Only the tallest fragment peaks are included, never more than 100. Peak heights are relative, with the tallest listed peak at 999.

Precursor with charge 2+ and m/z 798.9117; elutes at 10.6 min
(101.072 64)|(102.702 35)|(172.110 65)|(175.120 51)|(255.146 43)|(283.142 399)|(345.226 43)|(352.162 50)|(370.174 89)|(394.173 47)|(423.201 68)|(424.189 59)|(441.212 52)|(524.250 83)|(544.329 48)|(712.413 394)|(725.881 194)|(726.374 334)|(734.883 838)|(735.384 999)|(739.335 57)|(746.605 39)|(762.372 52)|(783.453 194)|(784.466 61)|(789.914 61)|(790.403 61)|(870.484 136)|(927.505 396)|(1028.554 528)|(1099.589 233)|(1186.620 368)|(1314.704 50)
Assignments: y16²⁺ iso1 at 735.384; y16²⁺ at 734.883; y11 at 1028.554; b4 at 283.142; y10 at 927.505; y7 at 712.413; y13 at 1186.620; y16-NH3²⁺ at 726.374; y12 at 1099.589; y16-H2O²⁺ at 725.881; y8 at 783.453; y9 at 870.484; internal-PGQS at 370.174; a2 at 101.072; parent-NH3²⁺ at 790.403; parent-H2O²⁺ at 789.914; internal-PGQSA at 441.212; y1 at 175.120; y5 at 544.329; b5-NH3 at 394.173; a4 at 255.146; y3 at 345.226
Candidate: GAPGQSATGSAPAAQGIR, 99%
Mods: none | Molecular formula: C65H109N23O24 | Matched intensity: 90% | Backbone bonds with an ion: 12 of 17 | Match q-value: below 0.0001 | Source protein: Flagellar motor switch FliN/Type III secretion HrcQb (DEACI_0262, A0A8S0X717) | Position in protein: 276-293 | Protein's organism: Acididesulfobacillus acetoxydans

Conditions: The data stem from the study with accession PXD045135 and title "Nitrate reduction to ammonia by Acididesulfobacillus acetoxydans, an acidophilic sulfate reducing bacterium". The sample was sourced from Acididesulfobacillus acetoxydans. Recorded for this sample: strain: DSM 29876; material: cells; medium: anoxic basal medium with glycerol and yeast extract; time: mid-exponential phase; treatment: sulfate as electron acceptor (20 mM sulfate). enzyme=trypsin. Precursors were fragmented using HCD; instrument: Orbitrap Exploris 480.